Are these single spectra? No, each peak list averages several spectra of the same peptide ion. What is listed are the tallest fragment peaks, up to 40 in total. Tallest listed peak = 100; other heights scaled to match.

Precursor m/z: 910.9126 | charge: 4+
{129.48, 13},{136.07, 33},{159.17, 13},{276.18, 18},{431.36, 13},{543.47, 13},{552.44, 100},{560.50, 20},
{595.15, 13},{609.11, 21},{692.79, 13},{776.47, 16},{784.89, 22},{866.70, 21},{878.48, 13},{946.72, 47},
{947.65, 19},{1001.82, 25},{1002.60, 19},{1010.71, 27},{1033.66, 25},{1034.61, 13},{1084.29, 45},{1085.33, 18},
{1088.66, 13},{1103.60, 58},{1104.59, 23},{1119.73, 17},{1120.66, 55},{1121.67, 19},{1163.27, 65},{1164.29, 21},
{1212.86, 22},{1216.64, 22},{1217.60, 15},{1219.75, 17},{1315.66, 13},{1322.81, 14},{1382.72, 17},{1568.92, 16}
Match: PGHFQGNSYDIVSAFQ(deam)C(cam)YGEYVSGSITDEQRK
Probability: 0.75
Alternatives: PGHFQGN(deam)SYDIVSAFQC(cam)YGEYVSGSITDEQRK - 0.15; PGHFQ(deam)GNSYDIVSAFQC(cam)YGEYVSGSITDEQRK - 0.10
The site of the modification is ambiguous.
Identified fragments, taking the likeliest candidate:
{129.48, 13} unassigned,{136.07, 33} immonium Y,{159.17, 13} unassigned,{276.18, 18} unassigned,{431.36, 13} y3,{543.47, 13} y4-NH3 or b10-H2O++,{552.44, 100} b10++,{560.50, 20} y4,
{595.15, 13} unassigned,{609.11, 21} b11++,{692.79, 13} unassigned,{776.47, 16} y6,{784.89, 22} y14++,{866.70, 21} y15++ or b16-H2O++,{878.48, 13} unassigned,{946.72, 47} y16++,
{947.65, 19} unassigned,{1001.82, 25} unassigned,{1002.60, 19} unassigned,{1010.71, 27} unassigned,{1033.66, 25} y9,{1034.61, 13} y9 isotope,{1084.29, 45} y18++,{1085.33, 18} unassigned,
{1088.66, 13} unassigned,{1103.60, 58} b10,{1104.59, 23} b10 isotope,{1119.73, 17} unassigned,{1120.66, 55} y10,{1121.67, 19} y10 isotope,{1163.27, 65} y30+++,{1164.29, 21} unassigned,
{1212.86, 22} unassigned,{1216.64, 22} b11,{1217.60, 15} b11 isotope,{1219.75, 17} y11,{1315.66, 13} b12,{1322.81, 14} unassigned,{1382.72, 17} y12,{1568.92, 16} y14

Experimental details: Species sampled: Zea mays. Fragmentation mode: HCD. Low-resolution MS/MS; allow 0.5 m/z on fragment masses.